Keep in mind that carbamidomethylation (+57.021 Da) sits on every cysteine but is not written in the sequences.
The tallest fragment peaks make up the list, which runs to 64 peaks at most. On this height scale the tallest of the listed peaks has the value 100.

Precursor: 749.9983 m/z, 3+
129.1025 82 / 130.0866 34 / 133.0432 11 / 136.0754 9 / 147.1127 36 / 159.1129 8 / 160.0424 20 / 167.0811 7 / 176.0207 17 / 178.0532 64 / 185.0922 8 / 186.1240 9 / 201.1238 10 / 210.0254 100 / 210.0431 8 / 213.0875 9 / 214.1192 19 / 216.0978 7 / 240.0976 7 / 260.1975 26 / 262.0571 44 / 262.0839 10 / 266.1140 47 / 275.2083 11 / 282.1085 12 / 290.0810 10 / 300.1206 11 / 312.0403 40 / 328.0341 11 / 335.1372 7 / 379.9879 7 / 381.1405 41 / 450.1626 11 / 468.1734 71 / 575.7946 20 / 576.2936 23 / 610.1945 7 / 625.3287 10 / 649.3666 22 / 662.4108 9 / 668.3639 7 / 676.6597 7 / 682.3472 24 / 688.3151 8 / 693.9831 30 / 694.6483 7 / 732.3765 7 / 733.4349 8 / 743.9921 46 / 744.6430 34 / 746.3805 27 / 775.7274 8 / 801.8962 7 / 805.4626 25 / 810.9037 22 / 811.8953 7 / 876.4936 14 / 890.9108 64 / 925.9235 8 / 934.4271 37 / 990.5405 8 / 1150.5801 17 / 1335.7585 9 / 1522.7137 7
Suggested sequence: (pyro)-QGPDSCEQNVCNAGVCTIKK, near certain, 99%
Modified residues: cyclisation to pyroglutamate on the N-terminus
Formula: C89H146N28O34S3
Bonds covered: 15 of 19
Measured neutral mass: 2246.973 Da
Peak identities:
  129.1025 y1-18
  130.0866 y1-17
  133.0432 immonium C(cam)
  147.1127 y1
  185.0922 internal PD-28
  186.1240 internal NV-28
  213.0875 internal PD
  214.1192 internal NV
  262.0839 internal CT
  266.1140 b3
  275.2083 y2
  282.1085 internal PDS-18
  290.0810 internal CE
  300.1206 internal PDS
  381.1405 b4
  450.1626 b5-18
  468.1734 b5
  575.7946 y10^2
  576.2936 y10^2 13C
  610.1945 b6-18
  625.3287 y11^2
  649.3666 y5
  682.3472 y12^2
  693.9831 y18^3
  743.9921 p-18^3
  746.3805 y13^2
  801.8962 y14-18^2
  805.4626 y7
  810.9037 y14^2
  876.4936 y8
  890.9108 y15^2
  925.9235 y16-17^2
  934.4271 y16^2
  990.5405 y9
  1150.5801 y10

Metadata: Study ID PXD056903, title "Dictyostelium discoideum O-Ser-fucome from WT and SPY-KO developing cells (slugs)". The sample was prepared from Dictyostelium discoideum. Recorded for this sample: strain: AX3; genotype: wild type; treatment: immunoprecipitation with anti-O-Ser-fucose antibody; extract: anti-FOS immunoprecipitate. Peptides were generated by digestion with trypsin. Fragmentation by HCD; spectra measured on Q Exactive Plus.